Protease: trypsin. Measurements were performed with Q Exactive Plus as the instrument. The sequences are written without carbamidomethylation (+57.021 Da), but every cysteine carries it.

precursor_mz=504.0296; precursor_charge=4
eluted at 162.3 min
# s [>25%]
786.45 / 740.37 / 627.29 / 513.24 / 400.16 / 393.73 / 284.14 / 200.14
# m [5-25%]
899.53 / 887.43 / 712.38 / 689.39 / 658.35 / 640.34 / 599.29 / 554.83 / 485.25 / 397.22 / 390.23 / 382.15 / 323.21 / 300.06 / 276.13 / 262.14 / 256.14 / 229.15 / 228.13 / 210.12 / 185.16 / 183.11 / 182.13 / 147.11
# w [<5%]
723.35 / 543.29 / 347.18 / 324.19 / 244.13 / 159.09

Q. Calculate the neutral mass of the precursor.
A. Taking the proton mass 1.00728 off the m/z and then multiplying by 4 gives 2012.089 Da.

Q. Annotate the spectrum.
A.
147.11	y1 +K
262.14	y2 +D
390.23	y3 +K
689.39	y5 +WL
786.45	y6 +P
393.73	y6^2+
899.53	y7 +L
400.16	b3 +DFH
513.24	b4 +I
627.29	b5 +N
740.37	b6 +L
887.43	b7 +F
244.13	y2-H2O
554.83	y9-H2O^2+
382.15	b3-H2O
723.35	b6-NH3
485.25	a4
599.29	a5
712.38	a6
200.14	IN-CO internal
228.13	IN internal
256.14	PW-CO internal
276.13	FQ internal
284.14	PW internal
397.22	LPW internal
543.29	WLKD internal
640.34	PWLKD internal
159.09	immonium W

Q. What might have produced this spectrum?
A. DFHINLFQVLPWLKDK
Certainty: 99%

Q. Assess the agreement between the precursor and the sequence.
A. That is an error of +0.5 ppm, since the calculated m/z is 504.0294.

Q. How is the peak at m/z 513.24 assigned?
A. Peak at m/z 513.24, assigned b4: the first 4 residues (DFHI), charge 1+.

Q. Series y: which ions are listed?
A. y1, y2, y3, y5, y6 and y7.

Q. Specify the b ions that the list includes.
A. b3, b4, b5, b6 and b7.